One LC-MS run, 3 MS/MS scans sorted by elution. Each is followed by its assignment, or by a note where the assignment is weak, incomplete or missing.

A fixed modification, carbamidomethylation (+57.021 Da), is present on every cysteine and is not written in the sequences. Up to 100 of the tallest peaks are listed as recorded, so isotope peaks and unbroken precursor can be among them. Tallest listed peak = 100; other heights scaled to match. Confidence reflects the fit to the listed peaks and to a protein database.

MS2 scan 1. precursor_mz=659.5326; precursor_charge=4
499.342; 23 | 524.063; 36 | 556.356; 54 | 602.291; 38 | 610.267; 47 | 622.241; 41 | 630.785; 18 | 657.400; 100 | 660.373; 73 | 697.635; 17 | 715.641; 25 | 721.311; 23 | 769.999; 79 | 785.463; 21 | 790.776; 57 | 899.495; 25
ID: T(ph)KFASDDEHDEHDENGATGPVKR [very low]; or TKFAS(ph)DDEHDEHDENGATGPVKR [very low]
What each peak is for the first candidate:
y6: 657.400
y5: 556.356
y9: 899.495
y4: 499.342
y8: 785.463

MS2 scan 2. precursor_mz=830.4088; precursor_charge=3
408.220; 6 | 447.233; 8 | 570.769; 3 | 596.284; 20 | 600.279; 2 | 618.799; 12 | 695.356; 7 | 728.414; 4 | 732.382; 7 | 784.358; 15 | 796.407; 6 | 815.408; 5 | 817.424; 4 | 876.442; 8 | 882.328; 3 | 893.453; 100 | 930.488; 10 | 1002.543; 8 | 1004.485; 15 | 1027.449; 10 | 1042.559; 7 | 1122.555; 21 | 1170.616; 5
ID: LLDFGS(ph)LSNLQVTQPTVGMNFK [low]; or LLDFGSLS(ph)NLQVTQPTVGMNFK [low]
What each peak is for the first candidate:
y8: 893.453
y10: 1122.555
y5: 596.284
y9-17: 1004.485
b9: 1027.449
y8-17: 876.442
y8^2: 447.233
b10-98: 1042.559
y6: 695.356
y7: 796.407
y3: 408.220
b11-98: 1170.616
internal-PTVGMN: 600.279

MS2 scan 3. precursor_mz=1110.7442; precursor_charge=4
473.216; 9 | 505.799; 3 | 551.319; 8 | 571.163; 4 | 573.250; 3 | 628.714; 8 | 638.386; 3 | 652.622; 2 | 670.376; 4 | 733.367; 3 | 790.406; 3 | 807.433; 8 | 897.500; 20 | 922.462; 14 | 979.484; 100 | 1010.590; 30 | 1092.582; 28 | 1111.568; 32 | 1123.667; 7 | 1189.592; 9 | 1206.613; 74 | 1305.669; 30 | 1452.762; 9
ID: TASIKPEVALLDTQDM(ox)ENMS(ph)DDDGWEFVNLGDQQSFGIK [low]; or TASIKPEVALLDTQDMENM(ox)S(ph)DDDGWEFVNLGDQQSFGIK [low]; or TASIKPEVALLDT(ph)QDM(ox)ENMSDDDGWEFVNLGDQQSFGIK [very low]
What each peak is for the first candidate:
y9: 979.484
y11: 1206.613
b10: 1010.590
y12: 1305.669
y10: 1092.582
b9: 897.500
y8: 922.462
y13: 1452.762
y11-17: 1189.592
y5: 551.319
y7: 807.433
b11: 1123.667
b13^2: 670.376
b10^2: 505.799
y7-17: 790.406

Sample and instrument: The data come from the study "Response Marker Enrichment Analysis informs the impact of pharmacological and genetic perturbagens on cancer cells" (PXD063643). This one is from Homo sapiens. Conditions of this sample: strain: P31/FUJ; material: acute myeloid leukaemia cell line cells; health: acute myeloid leukaemia; treatment: cytarabine; dose: 2 µM; time: 24 h; extract: phosphopeptide enrichment (TiO2). The protein sample was treated with trypsin for digestion. Instrument for these spectra: Q Exactive.